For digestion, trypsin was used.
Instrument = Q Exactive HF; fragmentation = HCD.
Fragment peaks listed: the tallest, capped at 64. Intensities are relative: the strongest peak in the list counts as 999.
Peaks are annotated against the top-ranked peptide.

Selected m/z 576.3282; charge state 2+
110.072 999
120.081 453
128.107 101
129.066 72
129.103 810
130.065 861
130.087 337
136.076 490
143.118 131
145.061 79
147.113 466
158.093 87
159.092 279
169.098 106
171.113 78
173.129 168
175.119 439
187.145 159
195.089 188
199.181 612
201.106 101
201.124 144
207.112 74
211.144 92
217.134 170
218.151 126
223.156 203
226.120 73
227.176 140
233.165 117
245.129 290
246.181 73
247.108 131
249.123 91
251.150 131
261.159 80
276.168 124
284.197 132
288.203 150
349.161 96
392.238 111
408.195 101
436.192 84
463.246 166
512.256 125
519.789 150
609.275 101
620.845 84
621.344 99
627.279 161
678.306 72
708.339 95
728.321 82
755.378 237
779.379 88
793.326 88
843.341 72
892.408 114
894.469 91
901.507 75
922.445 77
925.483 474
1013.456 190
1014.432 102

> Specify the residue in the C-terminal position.
Lysine [K].

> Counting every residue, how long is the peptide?
Peptide length = 10 residues.

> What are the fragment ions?
147.11 (y1), 218.15 (y2), 512.26 (y4), 627.28 (y5), 755.38 (y6), 925.48 (y8), 463.25 (y8++), 519.79 (y9++), 227.18 (b2), 284.20 (b3), 129.10 (y1-H2O), 130.09 (y1-NH3), 201.12 (y2-NH3), 609.28 (y5-H2O), 199.18 (a2), 136.08 (imm. Y)

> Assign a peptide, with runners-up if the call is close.
LIGIKDMYAK
Match confidence: near certain, 99%

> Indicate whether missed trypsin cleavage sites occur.
The count is 1, after K5.

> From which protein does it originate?
Small ribosomal subunit protein uS5m (MRPS5, P82675), residues 326 to 335.

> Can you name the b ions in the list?
b2 and b3.